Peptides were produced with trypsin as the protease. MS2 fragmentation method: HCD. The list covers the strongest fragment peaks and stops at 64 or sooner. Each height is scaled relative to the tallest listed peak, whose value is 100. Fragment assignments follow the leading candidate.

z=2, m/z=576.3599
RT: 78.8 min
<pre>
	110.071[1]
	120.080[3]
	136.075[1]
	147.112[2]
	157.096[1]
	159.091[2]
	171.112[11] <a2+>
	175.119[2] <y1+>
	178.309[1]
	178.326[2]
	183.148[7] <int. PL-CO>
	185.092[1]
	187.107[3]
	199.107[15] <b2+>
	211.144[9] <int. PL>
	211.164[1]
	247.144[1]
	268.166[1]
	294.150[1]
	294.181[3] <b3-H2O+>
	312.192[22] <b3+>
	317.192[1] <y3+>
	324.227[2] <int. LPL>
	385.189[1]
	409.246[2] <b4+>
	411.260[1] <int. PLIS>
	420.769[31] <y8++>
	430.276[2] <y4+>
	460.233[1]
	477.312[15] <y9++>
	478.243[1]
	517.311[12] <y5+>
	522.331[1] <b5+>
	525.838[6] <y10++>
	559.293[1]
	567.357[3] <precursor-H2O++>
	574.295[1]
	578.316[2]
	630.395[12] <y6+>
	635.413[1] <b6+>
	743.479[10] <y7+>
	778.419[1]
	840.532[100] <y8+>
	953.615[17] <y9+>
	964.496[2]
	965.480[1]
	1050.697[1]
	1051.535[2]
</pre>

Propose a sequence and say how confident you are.
TPLPLISLAAR (very high)

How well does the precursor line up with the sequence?
The expected m/z is 576.3610, making the error -1.9 ppm.